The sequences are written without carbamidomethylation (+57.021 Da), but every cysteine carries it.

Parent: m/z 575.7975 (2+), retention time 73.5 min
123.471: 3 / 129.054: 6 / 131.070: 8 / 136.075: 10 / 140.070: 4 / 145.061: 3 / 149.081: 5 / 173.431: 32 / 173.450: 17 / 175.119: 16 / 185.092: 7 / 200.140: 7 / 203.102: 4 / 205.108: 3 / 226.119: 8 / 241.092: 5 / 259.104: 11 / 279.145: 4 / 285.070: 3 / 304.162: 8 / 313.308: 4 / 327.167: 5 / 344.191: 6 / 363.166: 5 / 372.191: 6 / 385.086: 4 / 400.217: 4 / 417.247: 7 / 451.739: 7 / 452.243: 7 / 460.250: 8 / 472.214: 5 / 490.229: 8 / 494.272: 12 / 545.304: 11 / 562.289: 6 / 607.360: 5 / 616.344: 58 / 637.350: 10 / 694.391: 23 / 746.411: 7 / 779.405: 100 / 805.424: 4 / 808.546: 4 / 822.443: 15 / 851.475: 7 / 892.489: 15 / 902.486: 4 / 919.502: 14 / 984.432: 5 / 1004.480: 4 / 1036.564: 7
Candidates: {"GSNLYAQLER": 0.99}
Chemical formula: C49H79N15O17; Calculated mass: 1149.5778 Da; Error: +2.3 ppm; Intensity explained: 48%; Backbone bonds with an ion: 8 of 9; From protein: TBC1 domain family, member 19 (Tbc1d19, Q8VDV7); Organism: Mus musculus; Stretches of unproven order: G1-S2
Marked peaks: {"136.075": "imm(Y)", "145.061": "b2", "175.119": "y1", "241.092": "b3-H2O", "259.104": "b3", "304.162": "y2", "344.191": "a4", "363.166": "internal-YAQ", "372.191": "b4", "400.217": "y3-NH3", "417.247": "y3", "545.304": "y4", "616.344": "y5", "779.405": "y6", "892.489": "y7"}

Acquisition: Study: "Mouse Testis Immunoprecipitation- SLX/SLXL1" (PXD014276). In terms of species, the sample is from Mus musculus. Sample conditions: material: testis lysate; treatment: SLX/SLXL1 antibody immunoprecipitation. Peptides were produced with trypsin as the protease. Fragmentation = HCD.